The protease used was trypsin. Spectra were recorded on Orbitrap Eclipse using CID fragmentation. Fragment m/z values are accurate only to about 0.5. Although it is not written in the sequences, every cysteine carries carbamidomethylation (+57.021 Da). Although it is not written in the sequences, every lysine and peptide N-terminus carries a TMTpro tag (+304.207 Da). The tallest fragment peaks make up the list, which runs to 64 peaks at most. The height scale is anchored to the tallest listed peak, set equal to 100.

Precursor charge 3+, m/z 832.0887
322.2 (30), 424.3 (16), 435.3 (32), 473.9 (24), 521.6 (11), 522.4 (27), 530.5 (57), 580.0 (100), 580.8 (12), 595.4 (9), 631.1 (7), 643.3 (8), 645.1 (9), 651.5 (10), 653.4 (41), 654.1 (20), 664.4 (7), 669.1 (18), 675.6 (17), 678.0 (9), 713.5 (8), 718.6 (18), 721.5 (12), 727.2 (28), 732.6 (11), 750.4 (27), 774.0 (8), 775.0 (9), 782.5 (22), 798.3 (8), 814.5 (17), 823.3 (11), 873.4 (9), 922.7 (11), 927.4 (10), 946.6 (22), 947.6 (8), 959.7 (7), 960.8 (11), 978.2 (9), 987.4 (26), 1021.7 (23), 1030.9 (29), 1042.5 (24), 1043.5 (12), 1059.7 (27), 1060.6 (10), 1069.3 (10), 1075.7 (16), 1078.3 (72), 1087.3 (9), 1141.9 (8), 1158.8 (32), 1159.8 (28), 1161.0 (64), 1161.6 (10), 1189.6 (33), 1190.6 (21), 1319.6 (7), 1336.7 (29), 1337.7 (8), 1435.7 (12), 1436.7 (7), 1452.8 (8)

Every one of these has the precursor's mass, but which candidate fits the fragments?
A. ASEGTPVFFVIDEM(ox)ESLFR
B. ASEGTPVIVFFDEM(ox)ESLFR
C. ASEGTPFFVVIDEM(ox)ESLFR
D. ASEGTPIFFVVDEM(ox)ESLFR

Answer: B, ASEGTPVIVFFDEM(ox)ESLFR.

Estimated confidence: almost certain, 99%
Annotated peaks:
ion	m/z
y(2)+	322.2
y(3)+	435.3
y(4)+	522.4
b(8)++	530.5
b(9)++	580.0
y(9)++	595.4
y(5)+	651.5
b(10)++	653.4
y(10)++	669.1
y(11)++	718.6
b(11)++	727.2
b(5)+	750.4
y(12)++	775.0
y(14)++	873.4
b(14)++	922.7
y(7)+	927.4
b(7)+	946.6
b(7)+ isotope	947.6
b(15)-H2O++	978.2
b(15)++	987.4
b(16)-H2O++	1021.7
b(16)++	1030.9
y(8)+	1042.5
y(8)+ isotope	1043.5
b(8)+	1059.7
b(8)+ isotope	1060.6
b(17)-H2O++	1078.3
b(17)++	1087.3
b(9)+	1158.8
b(9)+ isotope	1159.8
b(18)++	1161.0
y(9)+	1189.6
y(9)+ isotope	1190.6
y(10)-NH3+	1319.6
y(10)+	1336.7
y(10)+ isotope	1337.7
y(11)+	1435.7
y(11)+ isotope	1436.7
b(11)+	1452.8